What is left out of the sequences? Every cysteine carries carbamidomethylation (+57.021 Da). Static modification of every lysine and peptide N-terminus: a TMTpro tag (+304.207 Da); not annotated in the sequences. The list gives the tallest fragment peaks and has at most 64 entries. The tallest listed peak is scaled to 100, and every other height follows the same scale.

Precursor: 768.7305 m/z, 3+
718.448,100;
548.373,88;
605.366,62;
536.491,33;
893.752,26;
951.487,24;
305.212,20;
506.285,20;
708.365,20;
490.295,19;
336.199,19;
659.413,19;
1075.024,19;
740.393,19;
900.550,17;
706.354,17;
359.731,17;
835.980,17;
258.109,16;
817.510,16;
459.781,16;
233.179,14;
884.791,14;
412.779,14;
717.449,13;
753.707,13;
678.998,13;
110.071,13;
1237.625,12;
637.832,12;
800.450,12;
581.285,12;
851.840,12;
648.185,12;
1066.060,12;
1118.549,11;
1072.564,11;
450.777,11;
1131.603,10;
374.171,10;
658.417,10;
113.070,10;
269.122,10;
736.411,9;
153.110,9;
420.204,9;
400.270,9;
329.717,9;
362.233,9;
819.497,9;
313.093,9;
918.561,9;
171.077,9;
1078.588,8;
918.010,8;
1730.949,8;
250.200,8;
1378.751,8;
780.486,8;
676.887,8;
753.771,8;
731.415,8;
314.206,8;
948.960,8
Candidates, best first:
- GGSVLVTCSTSCDQPK | secure, 99%
Formula: C83[13C]14H164N22[15N]4O33S2 | Calculated monoisotopic mass: 2303.1747 Da | Cleavages seen: 9 of 15 | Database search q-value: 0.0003 | Protein: Intercellular adhesion molecule 1 (ICAM1, P05362) | Protein's organism: Homo sapiens | Precursor neutral mass: 2303.170 Da
Peak annotations:
  305.212 whole tag
  314.206 int LVT
  362.233 b1
  506.285 b3
  548.373 y2
  605.366 b4
  658.417 y3-H2O
  659.413 y3-NH3
  718.448 b5
  817.510 b6
  900.550 b7-H2O
  918.561 b7
  951.487 y5
  1078.588 b8

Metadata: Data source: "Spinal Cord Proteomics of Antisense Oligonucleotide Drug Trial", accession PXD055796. Sample origin: Homo sapiens. The sample: run type: fraction series; material: spinal cord tissue; extract: high-pH reversed-phase peptide fraction; fraction: 87. Peptides were generated by digestion with trypsin. Instrument: Orbitrap Astral, HCD.